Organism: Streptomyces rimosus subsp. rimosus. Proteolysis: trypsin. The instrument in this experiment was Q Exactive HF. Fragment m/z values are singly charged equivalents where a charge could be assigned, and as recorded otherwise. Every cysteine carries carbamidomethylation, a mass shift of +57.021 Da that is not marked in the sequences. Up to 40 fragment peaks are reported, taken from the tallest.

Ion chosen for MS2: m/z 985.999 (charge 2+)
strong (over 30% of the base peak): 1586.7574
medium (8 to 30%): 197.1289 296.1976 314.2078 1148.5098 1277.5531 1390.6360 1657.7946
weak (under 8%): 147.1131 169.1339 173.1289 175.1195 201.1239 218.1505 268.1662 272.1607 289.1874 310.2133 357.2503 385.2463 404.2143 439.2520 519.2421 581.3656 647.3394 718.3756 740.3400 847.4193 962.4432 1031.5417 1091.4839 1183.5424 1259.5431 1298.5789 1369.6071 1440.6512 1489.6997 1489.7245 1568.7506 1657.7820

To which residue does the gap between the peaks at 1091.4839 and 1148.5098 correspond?
The residue matching the gap of 57.0259 is glycine (G), residue mass 57.0215.

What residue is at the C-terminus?
It is lysine (K).

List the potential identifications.
LSLAPVIEGEDEAKDDAAK
Match confidence: 99%

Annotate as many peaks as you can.
mz,ion
147.1131,y(1)
169.1339,int PV-CO
173.1289,a(2)
197.1289,int PV
201.1239,b(2)
218.1505,y(2)
268.1662,int APV
272.1607,y(3)-NH3
289.1874,y(3)
296.1976,b(3)-H2O
310.2133,int PVI
314.2078,b(3)
357.2503,a(4)
385.2463,b(4)
404.2143,y(4)
519.2421,y(5)
581.3656,b(6)
647.3394,y(6)
718.3756,y(7)
847.4193,y(8)
962.4432,y(9)
1091.4839,y(10)
1148.5098,y(11)
1259.5431,y(12)-H2O
1277.5531,y(12)
1390.6360,y(13)
1489.6997,y(14)
1568.7506,y(15)-H2O
1586.7574,y(15)
1657.7946,y(16)

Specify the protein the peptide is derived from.
Polyribonucleotide nucleotidyltransferase (pnp, A0ABY3YWZ8), residues 718 to 736.

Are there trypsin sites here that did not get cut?
The missed-cleavage count is 1, with no cut after K14.